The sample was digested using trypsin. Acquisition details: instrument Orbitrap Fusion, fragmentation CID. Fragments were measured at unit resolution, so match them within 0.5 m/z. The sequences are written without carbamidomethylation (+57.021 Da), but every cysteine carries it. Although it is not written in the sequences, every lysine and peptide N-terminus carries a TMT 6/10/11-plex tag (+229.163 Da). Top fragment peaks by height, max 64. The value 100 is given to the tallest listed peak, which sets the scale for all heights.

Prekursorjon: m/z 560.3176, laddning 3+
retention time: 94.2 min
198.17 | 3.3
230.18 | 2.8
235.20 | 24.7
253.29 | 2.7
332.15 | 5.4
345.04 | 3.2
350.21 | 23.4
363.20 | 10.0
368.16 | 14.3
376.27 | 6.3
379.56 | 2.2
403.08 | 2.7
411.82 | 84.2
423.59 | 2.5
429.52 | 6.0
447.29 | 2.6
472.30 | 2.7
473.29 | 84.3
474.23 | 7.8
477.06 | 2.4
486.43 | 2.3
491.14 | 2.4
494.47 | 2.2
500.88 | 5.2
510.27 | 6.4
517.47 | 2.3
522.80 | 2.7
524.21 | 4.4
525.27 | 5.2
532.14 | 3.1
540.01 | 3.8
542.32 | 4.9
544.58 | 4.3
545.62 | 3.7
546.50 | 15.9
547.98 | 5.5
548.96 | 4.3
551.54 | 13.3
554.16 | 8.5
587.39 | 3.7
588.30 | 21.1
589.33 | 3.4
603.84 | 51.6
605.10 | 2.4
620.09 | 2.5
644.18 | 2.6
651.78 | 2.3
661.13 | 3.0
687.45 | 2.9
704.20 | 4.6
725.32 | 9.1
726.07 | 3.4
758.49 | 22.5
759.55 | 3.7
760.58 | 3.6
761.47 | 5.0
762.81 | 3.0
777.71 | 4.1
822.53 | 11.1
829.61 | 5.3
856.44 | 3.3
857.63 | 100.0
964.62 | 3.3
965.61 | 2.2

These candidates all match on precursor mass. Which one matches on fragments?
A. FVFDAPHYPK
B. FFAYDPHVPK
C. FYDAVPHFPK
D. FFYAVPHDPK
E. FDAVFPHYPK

Candidate D, FFYAVPHDPK. Series b and y, matched ions: 4 for A, 8 for B, 9 for C, 14 for D and 4 for E.

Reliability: 0.99
Explained peaks:
ion	m/z
y1	376.27
y2	473.29
y3	588.30
y4	725.32
y4^2	363.20
y5	822.53
y5^2	411.82
b2	524.21
b3	687.45
b4	758.49
b5	857.63
b7^2	546.50
b8^2	603.84
y2 iso1	474.23
y3 iso1	589.33
b4 iso1	759.55